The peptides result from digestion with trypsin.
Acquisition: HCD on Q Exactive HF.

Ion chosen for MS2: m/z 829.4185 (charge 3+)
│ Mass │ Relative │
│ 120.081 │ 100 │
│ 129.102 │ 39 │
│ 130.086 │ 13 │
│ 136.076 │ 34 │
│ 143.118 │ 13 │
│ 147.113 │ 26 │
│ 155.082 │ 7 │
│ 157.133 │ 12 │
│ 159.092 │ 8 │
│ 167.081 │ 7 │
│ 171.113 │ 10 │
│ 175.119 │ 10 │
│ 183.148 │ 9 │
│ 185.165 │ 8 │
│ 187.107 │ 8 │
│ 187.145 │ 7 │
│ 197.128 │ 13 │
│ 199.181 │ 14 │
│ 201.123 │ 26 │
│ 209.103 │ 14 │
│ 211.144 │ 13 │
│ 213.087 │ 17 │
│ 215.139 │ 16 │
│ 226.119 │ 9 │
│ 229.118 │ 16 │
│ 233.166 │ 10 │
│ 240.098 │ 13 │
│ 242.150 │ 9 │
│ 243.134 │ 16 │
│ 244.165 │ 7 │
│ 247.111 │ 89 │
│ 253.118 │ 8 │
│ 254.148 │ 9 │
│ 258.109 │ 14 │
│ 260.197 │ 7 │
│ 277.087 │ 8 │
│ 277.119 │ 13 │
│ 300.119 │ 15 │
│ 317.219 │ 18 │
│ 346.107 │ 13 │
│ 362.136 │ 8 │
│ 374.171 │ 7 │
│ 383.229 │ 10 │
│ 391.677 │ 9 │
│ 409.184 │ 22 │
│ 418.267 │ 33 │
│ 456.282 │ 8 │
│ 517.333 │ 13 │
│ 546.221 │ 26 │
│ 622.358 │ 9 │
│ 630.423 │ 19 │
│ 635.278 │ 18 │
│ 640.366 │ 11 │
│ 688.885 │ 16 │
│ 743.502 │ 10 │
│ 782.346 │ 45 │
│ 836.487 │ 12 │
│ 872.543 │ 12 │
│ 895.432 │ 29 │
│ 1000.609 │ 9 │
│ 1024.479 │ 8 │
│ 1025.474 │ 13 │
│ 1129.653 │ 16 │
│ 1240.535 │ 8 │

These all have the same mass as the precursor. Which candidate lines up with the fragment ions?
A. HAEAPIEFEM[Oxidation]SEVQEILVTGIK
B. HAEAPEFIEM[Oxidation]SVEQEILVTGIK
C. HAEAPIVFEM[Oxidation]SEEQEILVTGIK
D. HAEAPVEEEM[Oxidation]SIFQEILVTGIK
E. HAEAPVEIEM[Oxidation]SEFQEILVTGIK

B

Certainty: 0.99
Peak labels: 120.081 = immonium F, 129.102 = y1-H2O, 130.086 = y1-NH3, 143.118 = internal-GI-CO, 147.113 = y1, 171.113 = internal-GI, 187.107 = internal-SV, 201.123 = y4-NH3++, 209.103 = b2, 215.139 = internal-IE-CO, 229.118 = internal-VE, 240.098 = internal-EQ-H2O, 243.134 = internal-IE, 258.109 = internal-EQ, 260.197 = y2, 277.087 = internal-EM[Oxidation], 277.119 = internal-EF, 317.219 = y3, 374.171 = internal-PEF, 391.677 = b7++, 409.184 = b4, 418.267 = y4, 517.333 = y5, 630.423 = y6, 635.278 = b6, 743.502 = y7, 782.346 = b7, 872.543 = y8, 895.432 = b8, 1000.609 = y9, 1024.479 = b9, 1129.653 = y10, 1240.535 = b11-H2O